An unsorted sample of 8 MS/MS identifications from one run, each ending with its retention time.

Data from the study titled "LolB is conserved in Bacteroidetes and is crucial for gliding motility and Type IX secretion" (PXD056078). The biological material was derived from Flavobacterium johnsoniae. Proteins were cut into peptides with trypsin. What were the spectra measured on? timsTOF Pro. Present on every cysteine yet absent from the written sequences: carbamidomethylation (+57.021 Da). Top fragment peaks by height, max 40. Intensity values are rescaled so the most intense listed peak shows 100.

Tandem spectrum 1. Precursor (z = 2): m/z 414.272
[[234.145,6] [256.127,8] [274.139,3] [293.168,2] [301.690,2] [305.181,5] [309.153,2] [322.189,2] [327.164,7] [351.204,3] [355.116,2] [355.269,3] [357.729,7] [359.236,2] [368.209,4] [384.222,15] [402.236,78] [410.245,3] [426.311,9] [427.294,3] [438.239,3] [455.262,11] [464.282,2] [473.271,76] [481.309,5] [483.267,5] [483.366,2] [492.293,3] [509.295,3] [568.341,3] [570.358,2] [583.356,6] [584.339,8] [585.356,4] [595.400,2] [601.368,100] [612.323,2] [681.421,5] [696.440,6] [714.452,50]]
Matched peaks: 234.15: y2 +SK | 305.18: y3 +A | 402.24: y4 +P | 473.27: y5 +A | 601.37: y6 +K | 714.45: y7 +L | 357.73: y7++ | 355.27: b3 +ILK | 426.31: b4 +A | 681.42: b7 +PAS | 384.22: y4-H2O | 455.26: y5-H2O | 583.36: y6-H2O | 584.34: y6-NH3 | 696.44: y7-H2O | 256.13: PAS internal | 327.16: APAS internal
Proposed sequence: ILKAPASK
Probability correct: 99%
tR = 11.1 min

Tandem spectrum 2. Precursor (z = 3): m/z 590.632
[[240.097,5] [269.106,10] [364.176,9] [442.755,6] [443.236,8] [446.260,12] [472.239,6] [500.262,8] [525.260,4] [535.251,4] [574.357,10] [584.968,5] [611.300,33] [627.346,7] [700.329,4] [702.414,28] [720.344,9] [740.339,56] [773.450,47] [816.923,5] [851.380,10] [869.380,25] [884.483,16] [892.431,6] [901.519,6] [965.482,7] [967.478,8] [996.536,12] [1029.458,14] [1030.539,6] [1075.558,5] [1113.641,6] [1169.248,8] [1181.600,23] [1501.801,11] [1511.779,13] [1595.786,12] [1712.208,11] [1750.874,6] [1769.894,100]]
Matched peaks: 446.26: y4 | 574.36: y5 +K | 702.41: y7 +GA | 773.45: y8 +A | 901.52: y9 +Q | 1030.54: y10 +E | 1501.80: y14 | 816.92: y15++ +M | 269.11: b2 +HM | 611.30: b5 +LTQ | 740.34: b6 +E | 869.38: b7 +E | 720.34: b13++ | 884.48: y9-NH3 | 364.18: b3-H2O | 851.38: b7-H2O | 1769.89: p | 472.24: LTQE internal
Proposed sequence: HMLTQEEQAGAKDALK
Probability correct: 99%
tR = 18.1 min

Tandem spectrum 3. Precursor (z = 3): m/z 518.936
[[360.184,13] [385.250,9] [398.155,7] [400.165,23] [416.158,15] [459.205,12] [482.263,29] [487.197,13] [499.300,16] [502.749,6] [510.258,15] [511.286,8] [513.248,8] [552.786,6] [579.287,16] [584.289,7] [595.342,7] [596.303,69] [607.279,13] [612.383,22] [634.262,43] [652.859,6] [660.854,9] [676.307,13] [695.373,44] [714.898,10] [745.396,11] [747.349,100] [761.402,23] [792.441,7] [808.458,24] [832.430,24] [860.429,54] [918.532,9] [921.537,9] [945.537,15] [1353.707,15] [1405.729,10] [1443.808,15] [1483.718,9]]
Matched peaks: 482.26: y4 | 596.30: y5 +N | 695.37: y6 +V | 808.46: y7 +L | 921.54: y8 +L | 660.85: y11++ +DHF | 487.20: b4 | 634.26: b5 +F | 747.35: b6 +L | 860.43: b7 +L | 579.29: y5-NH3 | 400.17: DHF internal | 416.16: YDH internal | 513.25: DHFL internal
Proposed sequence: AYDHFLLVNTYAK
Probability correct: 99%
Probable second peptide in the scan: IQRPSYSLLNPLR [z=3] - 499.30: y4 | 612.38: y5 | 745.40: b6 | 832.43: b7 | 1443.81: y12
tR = 36.9 min

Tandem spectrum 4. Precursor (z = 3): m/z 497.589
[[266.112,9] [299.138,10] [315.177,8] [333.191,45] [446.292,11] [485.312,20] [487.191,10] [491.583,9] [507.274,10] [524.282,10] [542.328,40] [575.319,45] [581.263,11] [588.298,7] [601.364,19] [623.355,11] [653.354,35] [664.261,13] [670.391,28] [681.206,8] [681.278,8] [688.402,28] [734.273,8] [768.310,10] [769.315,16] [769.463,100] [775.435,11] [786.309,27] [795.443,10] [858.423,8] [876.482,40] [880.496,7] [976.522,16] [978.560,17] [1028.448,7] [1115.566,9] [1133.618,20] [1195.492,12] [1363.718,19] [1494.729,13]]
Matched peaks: 333.19: y2 +WK | 575.32: y4 +EI | 688.40: y5 +L | 775.44: y6 +S | 876.48: y7 +T | 1133.62: y9 +EK | 670.39: y5-H2O | 299.14: b5-H2O++ | 1028.45: b9-NH3 | 491.58: p-H2O+++
Proposed sequence: QNDEKTSLEIWK
Probability correct: 99%
tR = 30.0 min

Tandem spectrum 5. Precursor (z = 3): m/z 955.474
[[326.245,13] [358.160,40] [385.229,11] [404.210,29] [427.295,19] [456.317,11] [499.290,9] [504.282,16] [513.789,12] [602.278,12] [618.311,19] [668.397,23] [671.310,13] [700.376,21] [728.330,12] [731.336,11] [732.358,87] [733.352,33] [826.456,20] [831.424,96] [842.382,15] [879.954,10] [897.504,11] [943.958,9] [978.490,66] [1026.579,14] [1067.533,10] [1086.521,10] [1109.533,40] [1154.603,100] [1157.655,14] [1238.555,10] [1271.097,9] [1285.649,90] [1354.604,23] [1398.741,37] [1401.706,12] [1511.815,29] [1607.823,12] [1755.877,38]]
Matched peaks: 404.21: y4 | 618.31: y6 +DV | 732.36: y7 +N | 831.42: y8 +V | 978.49: y9 +F | 1109.53: y10 +M | 1238.56: y11 +E | 326.25: b3 +ILV | 427.30: b4 +T | 668.40: b7 +GPS | 826.46: b9 +TG | 897.50: b10 +A | 1154.60: b12 +QE | 1285.65: b13 +M | 1398.74: b14 +I | 1511.82: b15 +I | 1755.88: b17 +DE | 358.16: y7-NH3++
Proposed sequence: ILVTGPSTGAQEMIIDEMFVNDVAGEK
Probability correct: 99%
tR = 57.2 min

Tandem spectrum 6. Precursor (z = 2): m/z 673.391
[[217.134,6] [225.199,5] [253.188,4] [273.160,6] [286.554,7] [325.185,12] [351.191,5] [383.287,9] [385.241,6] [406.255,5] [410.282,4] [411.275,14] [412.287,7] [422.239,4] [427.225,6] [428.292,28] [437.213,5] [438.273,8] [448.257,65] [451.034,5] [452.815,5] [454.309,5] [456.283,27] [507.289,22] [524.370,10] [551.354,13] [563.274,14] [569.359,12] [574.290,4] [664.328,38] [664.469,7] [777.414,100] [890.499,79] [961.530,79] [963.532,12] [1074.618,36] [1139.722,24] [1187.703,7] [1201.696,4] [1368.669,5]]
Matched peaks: 448.26: y4 | 563.27: y5 +D | 664.33: y6 +T | 777.41: y7 +I | 890.50: y8 +I | 961.53: y9 +A | 1074.62: y10 +L | 1187.70: y11 +I | 385.24: b4 | 456.28: b5 +A | 569.36: b6 +I | 438.27: b5-H2O | 551.35: b6-H2O
Proposed sequence: GTILAIITDPFGK
Probability correct: 99%
tR = 57.6 min

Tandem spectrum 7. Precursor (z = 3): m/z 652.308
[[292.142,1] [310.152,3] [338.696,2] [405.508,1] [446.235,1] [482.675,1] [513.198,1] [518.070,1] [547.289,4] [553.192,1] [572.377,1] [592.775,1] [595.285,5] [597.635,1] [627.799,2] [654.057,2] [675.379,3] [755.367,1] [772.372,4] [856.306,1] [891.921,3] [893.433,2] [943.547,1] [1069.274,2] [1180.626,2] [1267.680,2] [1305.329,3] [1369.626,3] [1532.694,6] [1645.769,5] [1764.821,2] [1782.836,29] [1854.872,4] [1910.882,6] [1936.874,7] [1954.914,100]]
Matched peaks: 547.29: y4 | 675.38: y5 +K | 446.24: y7++ +SE | 627.80: y10++ +AYE | 1369.63: y11 +D | 1532.69: y12 +Y | 1645.77: y13 +L | 1782.84: y14 +H | 891.92: y14++ | 310.15: b3 +TAH | 772.37: b7 | 1764.82: y14-H2O | 292.14: b3-H2O | 1954.91: p | 513.20: YDAY internal
Proposed sequence: TAHLYDAYESEKDKER
Probability correct: 99%
tR = 16.1 min

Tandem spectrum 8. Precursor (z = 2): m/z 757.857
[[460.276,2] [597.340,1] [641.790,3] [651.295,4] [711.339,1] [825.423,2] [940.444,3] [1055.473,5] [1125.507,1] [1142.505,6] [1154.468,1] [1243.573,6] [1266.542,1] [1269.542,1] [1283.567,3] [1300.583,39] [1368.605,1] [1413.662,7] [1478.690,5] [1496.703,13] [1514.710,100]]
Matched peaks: 460.28: y4 | 597.34: y5 +H | 825.42: y7 +NN | 940.44: y8 +D | 1055.47: y9 +D | 1142.51: y10 +S | 1243.57: y11 +T | 1300.58: y12 +G | 1413.66: y13 +I | 1269.54: b12 | 1368.61: b13 +V | 1283.57: y12-NH3 | 641.79: y12-H2O++ | 1514.71: p
Proposed sequence: TIGTSDDNNHDVVK
Probability correct: 99%
tR = 13.5 min